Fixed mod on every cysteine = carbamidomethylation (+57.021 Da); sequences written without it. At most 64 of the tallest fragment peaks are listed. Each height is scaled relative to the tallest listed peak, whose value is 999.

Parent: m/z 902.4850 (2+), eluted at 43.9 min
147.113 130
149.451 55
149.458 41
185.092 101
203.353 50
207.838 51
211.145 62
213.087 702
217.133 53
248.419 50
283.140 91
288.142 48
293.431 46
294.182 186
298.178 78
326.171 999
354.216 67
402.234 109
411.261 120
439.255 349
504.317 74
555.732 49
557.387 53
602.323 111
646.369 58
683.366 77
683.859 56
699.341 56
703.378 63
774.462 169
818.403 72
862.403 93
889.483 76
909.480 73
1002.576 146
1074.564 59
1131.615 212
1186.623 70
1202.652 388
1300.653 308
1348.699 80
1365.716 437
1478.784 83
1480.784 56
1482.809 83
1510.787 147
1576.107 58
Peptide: (+26)-ADLLYAEIDRNPLFK (prob. 90%)
Intensity explained: 75%; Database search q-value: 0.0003; Protein match: Phosphoserine aminotransferase (serC, A5FH28); Residues: 268-282; Protein's organism: Flavobacterium johnsoniae; Measured neutral mass: 1802.955 Da
Peak annotations:
147.113: y1
185.092: a2
211.145: int. PL
213.087: b2
294.182: y2
298.178: a3
326.171: b3
411.261: a4
439.255: b4
504.317: y4
602.323: b5
683.366: y11²⁺
774.462: y6
889.483: y7
1002.576: y8
1131.615: y9
1202.652: y10
1300.653: b11
1348.699: y11-NH3
1365.716: y11
1510.787: b13

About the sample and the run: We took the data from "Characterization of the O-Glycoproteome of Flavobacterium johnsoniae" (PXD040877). Organism: Flavobacterium johnsoniae UW101. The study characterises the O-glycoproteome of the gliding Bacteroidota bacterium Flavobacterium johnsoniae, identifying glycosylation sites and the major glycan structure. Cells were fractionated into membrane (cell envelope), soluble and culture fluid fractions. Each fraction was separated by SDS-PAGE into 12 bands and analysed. Recorded for this sample: strain: UW101; extract: SDS-PAGE gel bands, trypsin digest. Digested with trypsin. Measured on Orbitrap Fusion Lumos.